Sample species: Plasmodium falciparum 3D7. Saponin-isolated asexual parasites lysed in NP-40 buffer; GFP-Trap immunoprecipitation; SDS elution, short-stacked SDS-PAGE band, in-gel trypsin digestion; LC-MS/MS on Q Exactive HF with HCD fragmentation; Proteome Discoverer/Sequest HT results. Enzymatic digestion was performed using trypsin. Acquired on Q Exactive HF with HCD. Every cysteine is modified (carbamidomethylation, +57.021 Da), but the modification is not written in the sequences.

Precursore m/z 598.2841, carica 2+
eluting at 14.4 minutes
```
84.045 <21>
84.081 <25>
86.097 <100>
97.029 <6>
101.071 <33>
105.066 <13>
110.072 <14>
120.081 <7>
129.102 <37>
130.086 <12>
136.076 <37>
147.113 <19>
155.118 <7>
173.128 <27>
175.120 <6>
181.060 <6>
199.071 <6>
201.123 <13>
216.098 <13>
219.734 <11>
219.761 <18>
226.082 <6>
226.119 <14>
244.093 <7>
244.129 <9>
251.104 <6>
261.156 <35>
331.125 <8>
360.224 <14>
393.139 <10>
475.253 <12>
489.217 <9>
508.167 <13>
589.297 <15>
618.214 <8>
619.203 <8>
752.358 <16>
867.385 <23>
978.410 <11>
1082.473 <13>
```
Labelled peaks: {"84.045": "Imm-Q-NH3", "84.081": "Imm-K-NH3", "86.097": "Imm-L/I", "101.071": "Imm-Q", "129.102": "y1-H2O", "130.086": "y1-NH3", "136.076": "Imm-Y", "147.113": "y1", "173.128": "a2", "201.123": "b2", "216.098": "internal SQ", "244.093": "internal QD", "244.129": "y2-NH3", "261.156": "y2", "331.125": "internal SQD", "360.224": "y3", "393.139": "internal DYN", "475.253": "y4", "489.217": "y8-H2O++", "508.167": "internal DYND", "589.297": "y5", "752.358": "y6", "867.385": "y7", "978.410": "y8-NH3", "1082.473": "y9"}
Proposed peptide: LSQDYNDVNK
Estimated confidence: very strong
Modified residues: none
Theoretical neutral mass: 1194.5517 Da
Intensity explained: 80%
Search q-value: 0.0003
From protein: Plasmodium RESA N-terminal domain-containing protein (PF3D7_0402000, Q8I206)
Protein positions: 150-159
Neutral mass: 1194.554 Da